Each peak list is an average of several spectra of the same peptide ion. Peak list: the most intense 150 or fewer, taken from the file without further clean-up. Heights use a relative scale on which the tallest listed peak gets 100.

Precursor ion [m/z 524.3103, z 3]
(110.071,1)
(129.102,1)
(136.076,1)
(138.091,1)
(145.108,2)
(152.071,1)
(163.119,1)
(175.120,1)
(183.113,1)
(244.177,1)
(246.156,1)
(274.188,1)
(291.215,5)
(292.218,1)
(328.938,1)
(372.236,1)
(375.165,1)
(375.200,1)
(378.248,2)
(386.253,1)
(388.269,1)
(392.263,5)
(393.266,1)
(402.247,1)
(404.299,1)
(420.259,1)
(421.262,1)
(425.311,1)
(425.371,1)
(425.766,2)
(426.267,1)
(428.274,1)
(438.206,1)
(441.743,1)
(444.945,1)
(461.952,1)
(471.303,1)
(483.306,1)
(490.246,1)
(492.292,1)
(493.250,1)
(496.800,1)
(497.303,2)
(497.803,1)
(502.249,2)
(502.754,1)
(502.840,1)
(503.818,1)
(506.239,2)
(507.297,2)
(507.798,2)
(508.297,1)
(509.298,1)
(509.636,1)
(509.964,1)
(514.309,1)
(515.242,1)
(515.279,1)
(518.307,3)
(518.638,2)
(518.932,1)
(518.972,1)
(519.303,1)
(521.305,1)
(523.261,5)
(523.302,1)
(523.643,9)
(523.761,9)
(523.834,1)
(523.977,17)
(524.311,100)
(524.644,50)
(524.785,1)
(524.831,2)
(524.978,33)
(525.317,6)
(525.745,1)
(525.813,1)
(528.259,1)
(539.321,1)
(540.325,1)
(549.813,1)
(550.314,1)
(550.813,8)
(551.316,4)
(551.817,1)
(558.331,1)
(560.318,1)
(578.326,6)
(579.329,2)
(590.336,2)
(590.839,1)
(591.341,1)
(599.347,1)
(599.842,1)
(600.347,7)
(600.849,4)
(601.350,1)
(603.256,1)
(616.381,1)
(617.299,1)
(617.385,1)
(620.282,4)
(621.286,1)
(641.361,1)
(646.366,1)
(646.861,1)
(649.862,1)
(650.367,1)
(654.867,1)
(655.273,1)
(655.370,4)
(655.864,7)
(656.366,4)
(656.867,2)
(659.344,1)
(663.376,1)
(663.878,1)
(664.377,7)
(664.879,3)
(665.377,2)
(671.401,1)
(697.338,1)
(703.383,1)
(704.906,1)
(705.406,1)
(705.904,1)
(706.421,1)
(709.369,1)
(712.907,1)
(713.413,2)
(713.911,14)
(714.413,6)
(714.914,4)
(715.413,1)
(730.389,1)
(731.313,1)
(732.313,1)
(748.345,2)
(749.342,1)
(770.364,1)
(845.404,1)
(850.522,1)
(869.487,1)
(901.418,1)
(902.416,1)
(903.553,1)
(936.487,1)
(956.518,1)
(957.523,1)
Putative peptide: (+144.10)-VQVSYK(+144.10)GETK(+144.10)
Assignment confidence: 99%
Alternatives: -
Mods: an iTRAQ 4-plex tag on the N-terminus, an iTRAQ 4-plex tag on K6 and an iTRAQ 4-plex tag on K10; Chemical formula: C62[13C]9H119N16[15N]3O20; Theoretical neutral mass: 1569.9092 Da; Matched intensity: 68%; Stretches of unproven order: none
Explained peaks:
136.08: imm Y
145.11: tag ion
244.18: b1
274.19: y1-NH3
291.22: y1
292.22: y1 13C
372.24: b2
392.26: y2
393.27: y2 13C
425.77: y5++
426.27: y5++ 13C
471.30: b3
497.30: b6++
497.80: b6++ 13C
507.30: y6++
507.80: y6++ 13C
508.30: y6++ 13C2
518.31: p-H2O+++
518.64: p-H2O+++ 13C
518.97: p-H2O+++ 13C2
521.31: y3
523.30: internal SYK(+144.10)
524.31: p+++
524.64: p+++ 13C
524.98: p+++ 13C2
525.32: p+++ 13C3
540.33: b4-H2O
550.81: y7++
551.32: y7++ 13C
551.82: y7++ 13C2
558.33: b4
560.32: y4-H2O
578.33: y4
579.33: y4 13C
590.34: b8++
590.84: b8++ 13C
591.34: b8++ 13C2
600.35: y8++
600.85: y8++ 13C
601.35: y8++ 13C2
655.37: y9-H2O++
655.86: y9-NH3++
656.37: y9-NH3++ 13C
656.87: y9-NH3++ 13C2
664.38: y9++
664.88: y9++ 13C
665.38: y9++ 13C2
703.38: b5-H2O
850.52: y5

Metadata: Sample source (organism): Plasmodium falciparum. Fragmented using HCD.